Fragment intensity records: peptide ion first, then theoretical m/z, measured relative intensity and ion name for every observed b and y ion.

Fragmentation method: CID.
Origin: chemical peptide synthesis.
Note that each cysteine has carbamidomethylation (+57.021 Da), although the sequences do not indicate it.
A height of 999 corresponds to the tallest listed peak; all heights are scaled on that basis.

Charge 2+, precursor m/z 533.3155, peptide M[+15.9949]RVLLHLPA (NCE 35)
187.108 414 y2
219.129 9 y4 2+
300.192 83 y3
304.144 6 b2
315.194 4 b5 2+
332.213 5 y6 2+
383.723 609 b6 2+
403.212 11 b3
437.251 29 y4
440.265 764 b7 2+
488.792 390 b8 2+
550.335 11 y5
629.380 59 b5
663.419 5 y6
762.487 9 y7
766.439 154 b6
879.523 999 b7
918.588 4 y8
976.576 4 b8

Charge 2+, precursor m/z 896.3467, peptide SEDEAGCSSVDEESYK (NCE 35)
310.176 48 y2
332.109 77 b3
397.208 196 y3
461.151 78 b4
526.251 158 y4
532.189 111 b5
589.210 83 b6
602.245 36 y10 2+
630.756 22 y11 2+
655.293 210 y5
666.275 46 y12 2+
749.241 176 b7
770.320 641 y6
788.309 286 y14 2+
836.273 123 b8
869.389 245 y7
923.305 41 b9
956.421 425 y8
1022.373 119 b10
1043.453 663 y9
1137.400 128 b11
1203.483 297 y10
1260.505 999 y11
1266.443 66 b12
1331.542 442 y12
1395.485 111 b13
1460.585 56 y13
1482.517 38 b14
1575.612 29 y14
1645.581 76 b15

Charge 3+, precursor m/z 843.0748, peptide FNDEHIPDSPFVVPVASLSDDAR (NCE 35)
246.156 24 y2
262.119 2 b2
282.125 6 y5 2+
322.127 1 b5 2+
361.183 19 y3
377.146 5 b3
382.183 2 y7 2+
417.701 1 y8 2+
427.196 3 b7 2+
467.235 5 y9 2+
476.210 48 y4
515.762 383 y10 2+
528.225 5 b9 2+
563.242 134 y5
565.296 63 y11 2+
576.751 15 b10 2+
614.830 6 y12 2+
643.247 46 b5
650.286 33 b11 2+
676.326 106 y6
688.364 4 y13 2+
699.820 194 b12 2+
736.891 40 y14 2+
749.354 825 b13 2+
756.331 73 b6
763.358 153 y7
780.407 14 y15 2+
797.880 36 b14 2+
834.395 164 y8
853.384 4 b7
882.933 129 b16 2+
886.447 53 y17 2+
926.449 83 b17 2+
933.464 53 y9
942.989 6 y18 2+
968.411 25 b8
982.991 111 b18 2+
1011.518 3 y19 2+
1026.507 110 b19 2+
1030.516 999 y10
1055.443 19 b9
1076.039 4 y20 2+
1084.021 21 b20 2+
1129.585 88 y11
1133.553 6 y21 2+
1141.534 27 b21 2+
1152.496 11 b10
1177.053 10 b22 2+
1190.574 4 y22 2+
1228.653 19 y12
1299.564 13 b11
1375.722 2 y13
1398.632 45 b12
1472.774 3 y14
1497.701 147 b13
1594.754 1 b14
1693.822 1 b15
1764.859 1 b16

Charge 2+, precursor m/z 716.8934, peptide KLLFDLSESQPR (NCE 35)
242.186 59 b2
272.172 537 y2
355.270 191 b3
400.230 189 y3
409.245 37 b7 2+
466.228 96 y8 2+
487.262 617 y4
502.339 294 b4
517.282 98 b9 2+
581.311 100 b10 2+
596.304 186 y10 2+
616.305 369 y5
617.366 667 b5
703.337 945 y6
730.450 225 b6
816.421 932 y7
817.482 388 b7
931.448 823 y8
946.524 285 b8
1033.556 131 b9
1078.516 999 y9
1161.615 672 b10
1191.600 805 y10
1258.668 88 b11
1304.684 444 y11

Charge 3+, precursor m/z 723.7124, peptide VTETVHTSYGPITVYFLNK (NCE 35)
261.156 37 y2
261.158 37 y4 2+
330.166 15 b3
334.174 3 b6 2+
374.240 31 y3
392.224 4 y6 2+
428.214 17 b8 2+
431.214 28 b4
442.747 36 y7 2+
499.289 6 y8 2+
509.746 27 b9 2+
521.308 131 y4
530.282 21 b5
538.256 56 b10 2+
547.816 326 y9 2+
576.327 216 y10 2+
586.783 98 b11 2+
643.325 565 b12 2+
657.858 85 y11 2+
667.341 62 b6
684.372 822 y5
693.849 265 b13 2+
701.374 130 y12 2+
743.383 101 b14 2+
751.898 37 y13 2+
768.389 30 b7
783.440 248 y6
820.428 81 y14 2+
824.914 51 b15 2+
855.421 46 b8
869.962 52 y15 2+
884.488 678 y7
898.449 64 b16 2+
920.486 234 y16 2+
954.991 67 b17 2+
985.007 999 y17 2+
997.572 43 y8
1012.012 136 b18 2+
1018.484 176 b9
1075.505 193 b10
1094.625 88 y9
1151.646 82 y10
1172.558 1 b11
1285.642 43 b12
1314.709 6 y11
1386.690 6 b13
1401.741 3 y12
1485.758 8 b14

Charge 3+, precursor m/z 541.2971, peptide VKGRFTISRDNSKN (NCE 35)
221.150 1 b4 2+
228.171 6 b2
261.156 8 y2
285.192 1 b3
345.208 7 b6 2+
348.188 5 y3
367.183 1 y6 2+
401.750 19 b7 2+
410.699 7 y7 2+
441.293 5 b4
445.266 14 b8 2+
462.231 20 y4
467.241 9 y8 2+
517.765 22 y9 2+
523.317 76 b9 2+
577.258 7 y5
580.830 133 b10 2+
588.362 1 b5
591.299 4 y10 2+
637.852 49 b11 2+
669.350 3 y11 2+
681.368 96 b12 2+
689.409 155 b6
697.860 108 y12 2+
733.359 2 y6
745.415 999 b13 2+
761.908 35 y13 2+
802.493 6 b7
820.391 18 y7
889.525 1 b8
933.475 3 y8
1160.653 1 b10
1274.696 1 b11

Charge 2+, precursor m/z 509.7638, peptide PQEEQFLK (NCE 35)
147.113 27 y1
226.119 280 b2
260.197 56 y2
332.687 1 y5 2+
355.161 124 b3
397.208 4 y6 2+
407.265 73 y3
461.237 52 y7 2+
484.204 119 b4
535.324 109 y4
612.262 102 b5
664.366 185 y5
759.331 137 b6
793.409 999 y6
872.415 138 b7
921.468 222 y7

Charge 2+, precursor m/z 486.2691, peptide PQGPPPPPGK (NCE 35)
147.113 4 y1
204.134 6 y2
226.119 369 b2
248.150 3 y5 2+
283.140 158 b3
296.676 5 y6 2+
301.187 91 y3
345.203 44 y7 2+
373.713 10 y8 2+
380.193 37 b4
398.240 117 y4
437.743 53 y9 2+
477.246 518 b5
495.293 137 y5
574.298 62 b6
592.345 126 y6
671.351 56 b7
689.398 234 y7
746.420 999 y8
768.404 3 b8
825.425 20 b9
874.478 27 y9